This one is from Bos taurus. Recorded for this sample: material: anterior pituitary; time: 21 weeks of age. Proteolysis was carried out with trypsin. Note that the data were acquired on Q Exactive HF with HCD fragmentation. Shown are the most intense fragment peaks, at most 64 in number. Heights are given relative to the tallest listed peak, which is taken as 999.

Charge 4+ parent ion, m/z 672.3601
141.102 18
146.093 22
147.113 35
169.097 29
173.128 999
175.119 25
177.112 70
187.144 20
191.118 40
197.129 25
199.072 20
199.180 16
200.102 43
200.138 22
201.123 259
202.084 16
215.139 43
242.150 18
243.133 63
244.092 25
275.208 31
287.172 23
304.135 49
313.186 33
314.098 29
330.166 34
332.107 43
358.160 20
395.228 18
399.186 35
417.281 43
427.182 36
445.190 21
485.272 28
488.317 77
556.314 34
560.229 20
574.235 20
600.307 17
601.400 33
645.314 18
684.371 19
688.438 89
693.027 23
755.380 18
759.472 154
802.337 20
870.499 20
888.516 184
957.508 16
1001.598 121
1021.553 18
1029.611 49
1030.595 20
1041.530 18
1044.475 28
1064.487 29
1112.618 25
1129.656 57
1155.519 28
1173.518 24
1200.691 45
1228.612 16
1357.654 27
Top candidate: SLESDLEDLKDQIAQLEASLAAAKK - almost certain, 99%
Modifications: none
Molecular formula: C115H196N30O43
Theoretical neutral mass: 2685.4073 Da
Bonds covered: 14 of 24
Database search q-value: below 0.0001
From protein: Lamin-B1 (LMNB1, A0AAA9TNY2)
Residues: 158-182
Organism: Bos taurus
Order not shown by the fragments: S1-L2, S4-L6, E7-I13
Peaks accounted for: y1 147.113, a2 173.128, AQ internal 200.102, AK internal 200.138, b2 201.123, LE-CO internal 215.139, QI internal 242.150, LE internal 243.133, DQ internal 244.092, y2 275.208, QIA internal 313.186, ESD-H2O internal 314.098, b3 330.166, ESD internal 332.107, DLE internal 358.160, b4-H2O 399.186, y4 417.281, LESD internal 445.190, LKDQ internal 485.272, y5 488.317, y6 601.400, b6 645.314, y7 688.438, y8 759.472, y9-H2O 870.499, y9 888.516, y10 1001.598, y19^2+ 1021.553, y11-NH3 1112.618, y11 1129.656, y12 1200.691